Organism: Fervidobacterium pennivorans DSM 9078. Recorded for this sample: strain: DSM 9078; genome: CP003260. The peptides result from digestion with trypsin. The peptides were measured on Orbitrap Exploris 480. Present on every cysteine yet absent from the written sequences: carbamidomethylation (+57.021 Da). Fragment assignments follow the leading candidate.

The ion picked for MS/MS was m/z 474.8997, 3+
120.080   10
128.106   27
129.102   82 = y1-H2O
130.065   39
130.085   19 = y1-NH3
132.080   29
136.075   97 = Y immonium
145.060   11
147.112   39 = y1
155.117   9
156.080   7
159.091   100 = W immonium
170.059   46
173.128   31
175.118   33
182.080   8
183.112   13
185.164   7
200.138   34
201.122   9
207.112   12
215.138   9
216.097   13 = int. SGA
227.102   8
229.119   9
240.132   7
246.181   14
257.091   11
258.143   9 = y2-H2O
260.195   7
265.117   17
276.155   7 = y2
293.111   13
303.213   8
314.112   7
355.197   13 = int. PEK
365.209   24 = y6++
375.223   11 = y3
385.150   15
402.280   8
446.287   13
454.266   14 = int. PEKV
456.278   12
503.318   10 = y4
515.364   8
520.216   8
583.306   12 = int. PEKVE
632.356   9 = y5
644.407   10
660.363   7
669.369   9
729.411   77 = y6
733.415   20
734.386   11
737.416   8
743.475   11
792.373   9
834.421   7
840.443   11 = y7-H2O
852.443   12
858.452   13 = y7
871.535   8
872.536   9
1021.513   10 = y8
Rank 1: WSGAYEPEKVEK
Confidence in the match: confident
Modifications: none | Chemical formula: C65H95N15O21 | Error: -3.8 ppm | Protein's organism: Fervidobacterium pennivorans | Observed mass: 1421.677 Da